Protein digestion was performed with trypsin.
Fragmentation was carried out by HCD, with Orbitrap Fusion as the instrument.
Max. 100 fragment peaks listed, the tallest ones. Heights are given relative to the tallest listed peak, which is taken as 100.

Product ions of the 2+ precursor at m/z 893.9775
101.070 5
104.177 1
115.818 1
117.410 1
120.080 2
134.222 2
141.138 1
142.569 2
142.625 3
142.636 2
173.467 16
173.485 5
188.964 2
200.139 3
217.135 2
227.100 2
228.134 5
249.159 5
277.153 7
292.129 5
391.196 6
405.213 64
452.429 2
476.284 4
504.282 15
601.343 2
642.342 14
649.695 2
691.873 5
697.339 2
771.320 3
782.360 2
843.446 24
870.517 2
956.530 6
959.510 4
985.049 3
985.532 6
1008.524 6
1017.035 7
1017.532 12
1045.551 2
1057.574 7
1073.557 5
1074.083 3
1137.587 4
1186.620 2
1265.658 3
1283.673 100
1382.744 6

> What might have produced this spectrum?
IYQVPETLPDEILEK (0.99)

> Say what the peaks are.
843.446: y7 | 956.530: y8 | 1057.574: y9 | 1186.620: y10 | 1283.673: y11 | 642.342: y11^2 | 1382.744: y12 | 691.873: y12^2 | 277.153: b2 | 405.213: b3 | 504.282: b4 | 1265.658: y11-H2O | 249.159: a2 | 476.284: a4 | 200.139: int. QV-CO | 228.134: int. QV | 292.129: int. YQ | 391.196: int. YQV | 697.339: int. PDEILE | 101.070: immonium Q

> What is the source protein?
Ubiquitinated histone-like protein Uhp1 (obr1, B6K0X9), residues 94 to 108.

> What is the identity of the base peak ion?
The identity of the m/z 1283.673 peak is y11: the last 11 residues (PETLPDEILEK), charge 1+.